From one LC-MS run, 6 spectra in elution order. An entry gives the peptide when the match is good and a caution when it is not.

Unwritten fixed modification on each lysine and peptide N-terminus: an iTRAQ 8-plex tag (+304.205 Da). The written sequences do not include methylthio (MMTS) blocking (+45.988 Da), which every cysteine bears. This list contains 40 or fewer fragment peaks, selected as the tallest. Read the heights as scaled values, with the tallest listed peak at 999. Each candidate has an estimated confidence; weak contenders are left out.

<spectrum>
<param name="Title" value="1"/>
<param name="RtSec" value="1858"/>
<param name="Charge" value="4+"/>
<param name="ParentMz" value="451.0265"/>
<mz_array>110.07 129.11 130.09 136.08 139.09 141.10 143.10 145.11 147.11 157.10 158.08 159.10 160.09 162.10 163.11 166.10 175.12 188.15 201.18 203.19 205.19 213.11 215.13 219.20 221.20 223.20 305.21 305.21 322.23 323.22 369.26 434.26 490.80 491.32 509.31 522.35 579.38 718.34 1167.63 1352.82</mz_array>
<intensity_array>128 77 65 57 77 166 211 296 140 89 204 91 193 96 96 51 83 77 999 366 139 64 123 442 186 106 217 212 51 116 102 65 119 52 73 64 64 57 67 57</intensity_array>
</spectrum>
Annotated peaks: nothing assigned
Putative IDs: unassigned

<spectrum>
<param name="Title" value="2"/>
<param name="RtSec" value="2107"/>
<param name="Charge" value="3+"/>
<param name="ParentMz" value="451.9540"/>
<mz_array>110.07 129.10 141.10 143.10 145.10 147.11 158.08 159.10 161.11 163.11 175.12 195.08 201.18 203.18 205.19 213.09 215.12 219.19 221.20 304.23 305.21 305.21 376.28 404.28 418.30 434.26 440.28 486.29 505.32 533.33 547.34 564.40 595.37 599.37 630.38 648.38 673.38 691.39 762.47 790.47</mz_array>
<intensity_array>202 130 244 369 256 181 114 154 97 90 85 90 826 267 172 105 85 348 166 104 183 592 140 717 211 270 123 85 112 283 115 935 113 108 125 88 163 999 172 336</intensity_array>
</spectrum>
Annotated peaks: nothing assigned
Putative IDs: no reliable match

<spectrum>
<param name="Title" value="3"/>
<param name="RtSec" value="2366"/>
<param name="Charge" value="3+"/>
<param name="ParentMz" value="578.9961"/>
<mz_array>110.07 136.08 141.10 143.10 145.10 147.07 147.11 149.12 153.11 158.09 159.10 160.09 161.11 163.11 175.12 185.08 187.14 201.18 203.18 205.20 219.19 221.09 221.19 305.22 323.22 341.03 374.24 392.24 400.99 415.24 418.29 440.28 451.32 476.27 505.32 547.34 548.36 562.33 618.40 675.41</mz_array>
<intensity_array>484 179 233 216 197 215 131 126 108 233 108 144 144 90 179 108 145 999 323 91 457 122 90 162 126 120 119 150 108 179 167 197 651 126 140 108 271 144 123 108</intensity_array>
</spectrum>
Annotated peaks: nothing assigned
Putative IDs: no peptide assigned

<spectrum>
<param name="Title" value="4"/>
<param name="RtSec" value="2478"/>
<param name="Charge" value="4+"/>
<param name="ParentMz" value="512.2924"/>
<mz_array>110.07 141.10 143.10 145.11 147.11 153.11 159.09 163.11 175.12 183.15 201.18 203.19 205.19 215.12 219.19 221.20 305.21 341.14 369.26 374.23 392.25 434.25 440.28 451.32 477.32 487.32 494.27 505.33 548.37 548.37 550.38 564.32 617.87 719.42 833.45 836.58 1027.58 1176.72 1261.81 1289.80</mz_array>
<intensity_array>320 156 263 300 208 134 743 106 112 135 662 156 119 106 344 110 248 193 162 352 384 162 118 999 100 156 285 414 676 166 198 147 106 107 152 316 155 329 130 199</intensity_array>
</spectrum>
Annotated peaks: nothing assigned
Putative IDs: none found

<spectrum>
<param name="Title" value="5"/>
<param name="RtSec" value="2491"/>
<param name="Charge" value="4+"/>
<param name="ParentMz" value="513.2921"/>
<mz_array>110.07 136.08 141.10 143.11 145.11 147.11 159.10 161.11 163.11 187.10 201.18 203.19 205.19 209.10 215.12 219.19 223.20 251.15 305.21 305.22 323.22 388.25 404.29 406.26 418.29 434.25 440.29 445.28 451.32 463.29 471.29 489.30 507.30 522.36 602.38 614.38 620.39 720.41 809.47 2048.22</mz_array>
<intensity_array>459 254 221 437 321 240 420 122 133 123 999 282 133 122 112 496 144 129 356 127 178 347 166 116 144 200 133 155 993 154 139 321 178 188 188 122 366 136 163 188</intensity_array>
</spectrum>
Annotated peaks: nothing assigned
Putative IDs: none found

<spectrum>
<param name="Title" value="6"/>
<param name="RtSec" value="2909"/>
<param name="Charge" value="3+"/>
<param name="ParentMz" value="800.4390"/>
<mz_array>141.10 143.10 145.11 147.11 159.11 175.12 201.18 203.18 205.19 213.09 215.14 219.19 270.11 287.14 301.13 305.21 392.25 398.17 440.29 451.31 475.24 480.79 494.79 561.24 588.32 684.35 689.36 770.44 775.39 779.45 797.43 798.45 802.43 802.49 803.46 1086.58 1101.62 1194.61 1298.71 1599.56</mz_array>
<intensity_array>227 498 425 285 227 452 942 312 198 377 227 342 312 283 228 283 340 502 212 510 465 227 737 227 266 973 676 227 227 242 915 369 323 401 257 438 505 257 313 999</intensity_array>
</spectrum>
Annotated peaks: nothing assigned
Putative IDs: unknown

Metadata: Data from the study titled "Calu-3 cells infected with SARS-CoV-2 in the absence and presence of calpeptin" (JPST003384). Derived from Homo sapiens. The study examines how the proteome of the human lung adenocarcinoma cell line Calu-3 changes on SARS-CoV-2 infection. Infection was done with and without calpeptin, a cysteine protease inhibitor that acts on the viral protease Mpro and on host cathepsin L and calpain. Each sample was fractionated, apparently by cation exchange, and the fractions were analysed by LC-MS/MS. The sample: strain: Calu-3; material: cells. Peptides were generated by digestion with trypsin. Tandem mass spectra were obtained on TripleTOF 5600.